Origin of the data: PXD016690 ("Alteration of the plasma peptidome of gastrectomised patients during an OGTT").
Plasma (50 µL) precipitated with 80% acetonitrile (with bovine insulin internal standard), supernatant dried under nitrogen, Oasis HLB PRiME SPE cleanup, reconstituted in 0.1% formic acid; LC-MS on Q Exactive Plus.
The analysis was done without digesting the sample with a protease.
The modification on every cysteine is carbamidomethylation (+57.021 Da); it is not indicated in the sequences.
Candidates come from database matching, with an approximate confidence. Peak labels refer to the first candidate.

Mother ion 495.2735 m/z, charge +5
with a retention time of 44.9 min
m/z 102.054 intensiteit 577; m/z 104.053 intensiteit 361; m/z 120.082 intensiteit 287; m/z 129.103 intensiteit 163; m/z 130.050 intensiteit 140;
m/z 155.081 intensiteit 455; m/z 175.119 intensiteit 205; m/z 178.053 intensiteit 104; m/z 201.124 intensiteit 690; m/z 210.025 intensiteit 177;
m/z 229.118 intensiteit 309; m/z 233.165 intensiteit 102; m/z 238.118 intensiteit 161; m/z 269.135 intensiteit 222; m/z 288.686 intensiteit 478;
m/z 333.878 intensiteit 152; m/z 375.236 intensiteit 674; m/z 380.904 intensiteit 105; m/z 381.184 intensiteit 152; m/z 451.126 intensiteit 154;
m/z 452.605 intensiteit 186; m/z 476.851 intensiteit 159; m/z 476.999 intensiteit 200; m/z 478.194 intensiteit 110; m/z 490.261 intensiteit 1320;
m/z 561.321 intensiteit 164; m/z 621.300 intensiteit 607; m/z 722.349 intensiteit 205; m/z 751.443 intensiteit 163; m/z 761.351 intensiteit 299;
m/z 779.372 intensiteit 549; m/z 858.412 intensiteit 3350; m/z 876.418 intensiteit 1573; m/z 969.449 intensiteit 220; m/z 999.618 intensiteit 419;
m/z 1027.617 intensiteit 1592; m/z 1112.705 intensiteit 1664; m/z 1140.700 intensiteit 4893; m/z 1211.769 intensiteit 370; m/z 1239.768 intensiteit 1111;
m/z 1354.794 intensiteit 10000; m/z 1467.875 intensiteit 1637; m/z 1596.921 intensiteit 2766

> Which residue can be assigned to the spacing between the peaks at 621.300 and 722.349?
Difference 101.049, in line with threonine (T) (residue mass 101.048).

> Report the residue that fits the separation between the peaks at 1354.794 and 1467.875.
Subtraction gives 113.081, which matches the residue mass of leucine or isoleucine (L/I) (113.084).

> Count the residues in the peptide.
It contains 22 residues.

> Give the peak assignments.
y1 at 175.119, y3 at 375.236, y4 at 490.261, y5 at 621.300, y6 at 722.349, y7 at 779.372, y8 at 876.418, b9 at 1027.617, b10 at 1140.700, b10 3+ at 380.904, b11 at 1239.768, b12 at 1354.794, b13 at 1467.875, b14 at 1596.921, y7-H2O 2+ at 381.184, y8-H2O at 858.412, a9 at 999.618, a10 at 1112.705, a11 at 1211.769, internal PG at 155.081, internal SI at 201.124, internal DL at 229.118, imm(E) at 102.054, imm(M) at 104.053

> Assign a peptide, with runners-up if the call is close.
GRKYVPRAVLVDLEPGTMDSIR (99%)